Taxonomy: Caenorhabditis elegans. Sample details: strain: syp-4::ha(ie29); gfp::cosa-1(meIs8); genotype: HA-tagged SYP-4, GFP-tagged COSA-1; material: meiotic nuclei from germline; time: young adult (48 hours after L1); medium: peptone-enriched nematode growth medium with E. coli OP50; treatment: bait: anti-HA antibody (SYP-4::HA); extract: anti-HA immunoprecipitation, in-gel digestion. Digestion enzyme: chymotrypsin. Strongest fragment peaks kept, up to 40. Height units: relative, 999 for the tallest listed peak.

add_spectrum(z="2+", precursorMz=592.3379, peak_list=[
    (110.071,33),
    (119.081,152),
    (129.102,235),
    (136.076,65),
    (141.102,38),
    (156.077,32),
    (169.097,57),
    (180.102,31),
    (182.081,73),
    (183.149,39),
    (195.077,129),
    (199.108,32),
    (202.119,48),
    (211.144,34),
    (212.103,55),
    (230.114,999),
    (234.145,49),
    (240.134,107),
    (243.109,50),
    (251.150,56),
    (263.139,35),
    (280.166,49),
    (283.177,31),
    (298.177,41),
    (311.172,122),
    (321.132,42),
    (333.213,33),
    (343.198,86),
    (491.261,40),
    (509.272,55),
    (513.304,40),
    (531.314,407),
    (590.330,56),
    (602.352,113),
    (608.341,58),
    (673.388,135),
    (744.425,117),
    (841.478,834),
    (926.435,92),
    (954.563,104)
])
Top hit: TQLPAAAPTVSK [99%]
Modified residues: none
Formula: C52H90N14O17
Matched intensity: 80%
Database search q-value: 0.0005
Protein: NADH dehydrogenase [ubiquinone] 1 beta subcomplex subunit 9 (C16A3.5, Q18036)
Species: Caenorhabditis elegans
Measured neutral mass: 1182.661 Da
Termini: one end was not made by the enzyme
Marked peaks: y1-H2O+ = 129.102, int. PA-CO = 141.102, int. PA = 169.097, int. LP-CO = 183.149, int. PT = 199.108, a2+ = 202.119, int. LP = 211.144, b2-H2O+ = 212.103, b2+ = 230.114, y2+ = 234.145, int. PAA = 240.134, int. PTV-H2O = 280.166, int. PTV = 298.177, int. PAAA = 311.172, y3+ = 333.213, b3+ = 343.198, int. PAAAPT = 509.272, y5-H2O+ = 513.304, y5+ = 531.314, y6+ = 602.352, y7+ = 673.388, y8+ = 744.425, y9+ = 841.478, y10+ = 954.563